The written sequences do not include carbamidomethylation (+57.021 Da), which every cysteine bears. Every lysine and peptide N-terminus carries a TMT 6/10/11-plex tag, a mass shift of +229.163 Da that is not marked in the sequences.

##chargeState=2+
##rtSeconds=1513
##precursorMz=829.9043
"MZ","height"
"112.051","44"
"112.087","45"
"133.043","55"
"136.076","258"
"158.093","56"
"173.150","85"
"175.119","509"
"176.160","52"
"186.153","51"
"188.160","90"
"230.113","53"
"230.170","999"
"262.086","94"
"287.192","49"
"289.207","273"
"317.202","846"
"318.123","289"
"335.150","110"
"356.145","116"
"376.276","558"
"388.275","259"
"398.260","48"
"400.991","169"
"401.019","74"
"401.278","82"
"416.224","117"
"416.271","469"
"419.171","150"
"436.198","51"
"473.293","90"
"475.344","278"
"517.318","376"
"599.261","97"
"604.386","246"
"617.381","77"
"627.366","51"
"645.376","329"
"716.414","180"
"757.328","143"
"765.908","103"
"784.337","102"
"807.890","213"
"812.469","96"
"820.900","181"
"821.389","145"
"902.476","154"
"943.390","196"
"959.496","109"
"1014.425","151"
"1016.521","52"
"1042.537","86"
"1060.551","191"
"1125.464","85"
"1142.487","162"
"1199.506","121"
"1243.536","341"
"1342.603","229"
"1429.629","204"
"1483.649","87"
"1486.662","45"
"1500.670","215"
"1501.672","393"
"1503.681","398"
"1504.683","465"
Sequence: SVTQADAGTYTCR 0.99
Chemical formula: C65[13C]4H112N19[15N]O25S
Monoisotopic mass: 1657.7933 Da
Precursor mass error: +0.5 ppm
Intensity explained: 63%
Cleavages seen: 11 of 12
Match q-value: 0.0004
Order taken from the database: D6-A7
Ions assigned:
mz,ion
175.119,y1 +R
335.150,y2 +C
436.198,y3 +T
599.261,y4 +Y
757.328,y6 +GT
943.390,y8 +DA
1014.425,y9 +A
1142.487,y10 +Q
1243.536,y11 +T
1342.603,y12 +V
317.202,b1 +S
416.271,b2 +V
517.318,b3 +T
645.376,b4 +Q
716.414,b5 +A
902.476,b7 +DA
959.496,b8 +G
1060.551,b9 +T
158.093,y1-NH3
318.123,y2-NH3
419.171,y3-NH3
1125.464,y10-NH3
398.260,b2-H2O
627.366,b4-H2O
1042.537,b9-H2O
289.207,a1
388.275,a2
617.381,a4
820.900,parent-H2O^2
821.389,parent-NH3^2
230.113,int TQ
262.086,int TC
112.087,Imm-R-NH3
133.043,Imm-C(cam)
136.076,Imm-Y
230.170,whole tag

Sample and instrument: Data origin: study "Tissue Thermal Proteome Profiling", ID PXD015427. Sampled organism(s): Rattus norvegicus. Cleavage enzyme: trypsin. MS instrument: Q Exactive | fragmentation: HCD.